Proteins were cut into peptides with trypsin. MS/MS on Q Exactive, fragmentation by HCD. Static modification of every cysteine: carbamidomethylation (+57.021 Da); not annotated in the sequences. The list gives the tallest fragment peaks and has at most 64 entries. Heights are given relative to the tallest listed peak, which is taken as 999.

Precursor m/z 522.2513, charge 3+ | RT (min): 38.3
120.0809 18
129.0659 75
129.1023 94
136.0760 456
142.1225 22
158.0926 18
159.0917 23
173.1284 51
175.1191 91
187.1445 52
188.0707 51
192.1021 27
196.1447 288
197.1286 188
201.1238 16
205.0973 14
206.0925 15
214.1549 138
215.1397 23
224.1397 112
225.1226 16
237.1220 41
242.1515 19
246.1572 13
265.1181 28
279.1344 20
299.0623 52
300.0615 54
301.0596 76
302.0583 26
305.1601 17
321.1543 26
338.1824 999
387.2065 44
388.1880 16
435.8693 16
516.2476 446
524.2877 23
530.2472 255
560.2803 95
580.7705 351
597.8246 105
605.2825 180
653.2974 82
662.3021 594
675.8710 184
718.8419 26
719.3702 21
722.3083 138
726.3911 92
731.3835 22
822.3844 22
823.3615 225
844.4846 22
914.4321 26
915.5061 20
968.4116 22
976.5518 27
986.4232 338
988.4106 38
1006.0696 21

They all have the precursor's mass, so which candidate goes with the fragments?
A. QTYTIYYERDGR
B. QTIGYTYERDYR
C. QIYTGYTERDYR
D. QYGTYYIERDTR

Answer: C
The b and y ions that match come to 2 for A, 4 for B, 8 for C and 2 for D.

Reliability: 0.99
Matched peaks: 338.1824 y2; 662.3021 y10(2+); 136.0760 Imm-Y; 516.2476 prec-H2O(3+); 580.7705 y9(2+); 530.2472 y8(2+); 605.2825 b10-H2O(2+); 214.1549 a2; 224.1397 b2-H2O; 175.1191 y1; 653.2974 y10-H2O(2+); 387.2065 b3-H2O; 237.1220 internal YT-CO; 265.1181 internal YT; 321.1543 y2-NH3; 718.8419 y11(2+); 242.1515 b2; 158.0926 y1-NH3; 305.1601 y4(2+); 225.1226 b2-NH3; 388.1880 b3-NH3